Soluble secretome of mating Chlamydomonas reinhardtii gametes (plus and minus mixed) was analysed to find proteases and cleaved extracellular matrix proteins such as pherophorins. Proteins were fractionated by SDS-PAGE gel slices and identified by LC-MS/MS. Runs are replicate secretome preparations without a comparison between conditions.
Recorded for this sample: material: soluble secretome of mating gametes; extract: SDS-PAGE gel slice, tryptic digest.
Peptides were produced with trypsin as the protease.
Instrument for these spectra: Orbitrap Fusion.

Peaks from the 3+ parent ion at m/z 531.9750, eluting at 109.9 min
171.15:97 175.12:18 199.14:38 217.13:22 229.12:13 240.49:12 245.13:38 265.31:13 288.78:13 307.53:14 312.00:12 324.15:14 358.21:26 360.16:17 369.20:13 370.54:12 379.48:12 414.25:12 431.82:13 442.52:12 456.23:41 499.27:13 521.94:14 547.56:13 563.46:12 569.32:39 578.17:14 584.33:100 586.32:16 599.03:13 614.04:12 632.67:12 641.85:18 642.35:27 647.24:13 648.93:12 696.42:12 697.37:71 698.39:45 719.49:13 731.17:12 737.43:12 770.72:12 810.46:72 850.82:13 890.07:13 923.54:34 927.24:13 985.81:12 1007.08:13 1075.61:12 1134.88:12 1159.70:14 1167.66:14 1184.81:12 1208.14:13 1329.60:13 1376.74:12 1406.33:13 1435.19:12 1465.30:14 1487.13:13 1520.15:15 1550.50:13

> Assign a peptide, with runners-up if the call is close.
VVLDPFILQLSGHR
Match confidence: 0.99
Not ruled out: n/a

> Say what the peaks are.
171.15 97 a2
175.12 18 y1
199.14 38 b2
217.13 22 PF-28 internal
229.12 13 LD internal
240.49 12 unknown
245.13 38 PF internal
265.31 13 unknown
288.78 13 unknown
307.53 14 unknown
312.00 12 unknown
324.15 14 unknown
358.21 26 PFI internal
360.16 17 DPF internal
369.20 13 y3
370.54 12 unknown
379.48 12 unknown
414.25 12 unknown
431.82 13 unknown
442.52 12 unknown
456.23 41 y4
499.27 13 unknown
521.94 14 unknown
547.56 13 unknown
563.46 12 unknown
569.32 39 y5
578.17 14 unknown
584.33 100 y10(2+)
586.32 16 unknown
599.03 13 unknown
614.04 12 unknown
632.67 12 unknown
641.85 18 y11(2+)
642.35 27 y11(2+) M+1
647.24 13 unknown
648.93 12 unknown
696.42 12 unknown
697.37 71 y6
698.39 45 y12(2+)
719.49 13 unknown
731.17 12 unknown
737.43 12 unknown
770.72 12 unknown
810.46 72 y7
850.82 13 unknown
890.07 13 unknown
923.54 34 y8
927.24 13 unknown
985.81 12 unknown
1007.08 13 unknown
1075.61 12 unknown
1134.88 12 unknown
1159.70 14 unknown
1167.66 14 y10
1184.81 12 unknown
1208.14 13 unknown
1329.60 13 unknown
1376.74 12 unknown
1406.33 13 unknown
1435.19 12 unknown
1465.30 14 unknown
1487.13 13 unknown
1520.15 15 unknown
1550.50 13 unknown